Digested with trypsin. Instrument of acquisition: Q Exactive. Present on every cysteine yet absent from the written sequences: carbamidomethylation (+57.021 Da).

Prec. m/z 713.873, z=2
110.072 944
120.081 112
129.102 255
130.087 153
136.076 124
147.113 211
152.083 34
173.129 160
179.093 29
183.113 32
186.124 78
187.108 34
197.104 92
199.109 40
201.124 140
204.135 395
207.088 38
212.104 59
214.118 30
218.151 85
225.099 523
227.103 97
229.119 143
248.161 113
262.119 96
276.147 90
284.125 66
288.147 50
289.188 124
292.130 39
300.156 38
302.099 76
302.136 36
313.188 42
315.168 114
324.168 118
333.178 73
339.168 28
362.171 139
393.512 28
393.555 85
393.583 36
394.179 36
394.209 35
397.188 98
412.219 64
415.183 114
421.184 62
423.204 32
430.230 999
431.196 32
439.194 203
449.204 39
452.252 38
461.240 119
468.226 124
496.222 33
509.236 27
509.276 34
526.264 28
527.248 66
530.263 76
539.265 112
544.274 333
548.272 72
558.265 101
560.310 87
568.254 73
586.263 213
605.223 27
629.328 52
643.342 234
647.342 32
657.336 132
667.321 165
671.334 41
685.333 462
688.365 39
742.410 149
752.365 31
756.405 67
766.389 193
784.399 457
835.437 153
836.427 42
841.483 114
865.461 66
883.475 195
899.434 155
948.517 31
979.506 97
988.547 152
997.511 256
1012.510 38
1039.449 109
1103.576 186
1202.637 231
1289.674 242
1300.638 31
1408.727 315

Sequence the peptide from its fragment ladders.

The 2+ precursor at m/z 713.873 corresponds to a neutral mass of 1425.731 Da.

y series, C-terminal end first, starting from the mass of water plus a proton (19.018):
y1 147.113: +128.095 = K
y2 204.135: +57.022 = G
y3 333.178: +129.043 = E
y4 430.230: +97.052 = P
y5 544.274: +114.044 = N
y6 643.342: +99.068 = V
y7 742.410: +99.068 = V
y8 841.483: +99.073 = V
y9 988.547: +147.064 = F
y10 1103.576: +115.029 = D
y11 1202.637: +99.061 = V
y12 1289.674: +87.037 = S
Step from the final y ion to the whole peptide (MH+): 137.06 = H

b series, read from the N-terminus, starting from a proton (1.007):
b2 225.099: +224.092 = maybe H + S; order not shown
b3 324.168: +99.069 = V
b4 439.194: +115.026 = D
b5 586.263: +147.069 = F
b6 685.333: +99.070 = V
b7 784.399: +99.066 = V
b8 883.475: +99.076 = V
b9 997.511: +114.036 = N

Peptide match HSVDFVVVNPEGK; calc. mass 1425.725 Da.

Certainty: 0.99
Assignments: 110.07 is immonium H, 120.08 is immonium F, 129.10 is y1-H2O, 130.09 is y1-NH3, 147.11 is y1, 186.12 is y2-H2O, 187.11 is y2-NH3, 197.10 is a2, 199.11 is int. PE-CO, 204.14 is y2, 207.09 is b2-H2O, 212.10 is int. NP, 214.12 is int. VN, 225.10 is b2, 227.10 is int. PE, 284.13 is int. PEG, 302.14 is int. SVD, 313.19 is int. VVN, 315.17 is y3-H2O, 324.17 is b3, 333.18 is y3, 362.17 is int. VDF, 412.22 is y4-H2O, 421.18 is b4-H2O, 430.23 is y4, 439.19 is b4, 449.20 is int. SVDF, 461.24 is int. VDFV, 526.26 is y5-H2O, 527.25 is y5-NH3, 544.27 is y5, 558.27 is a5, 568.25 is b5-H2O, 586.26 is b5, 643.34 is y6, 657.34 is a6, 667.32 is b6-H2O, 685.33 is b6, 742.41 is y7, 756.41 is a7, 766.39 is b7-H2O, 784.40 is b7, 841.48 is y8, 865.46 is b8-H2O, 883.48 is b8, 979.51 is b9-H2O, 988.55 is y9, 997.51 is b9, 1103.58 is y10, 1202.64 is y11, 1289.67 is y12
Apparently also in the isolation window: LDADIFNM[+15.9949]KDTK, 2+, precursor 713.85. Ions: 229.12 is b2, 248.16 is y2, 300.16 is b3, 415.18 is b4, 752.37 is y6, 899.43 is y7, 1012.51 is y8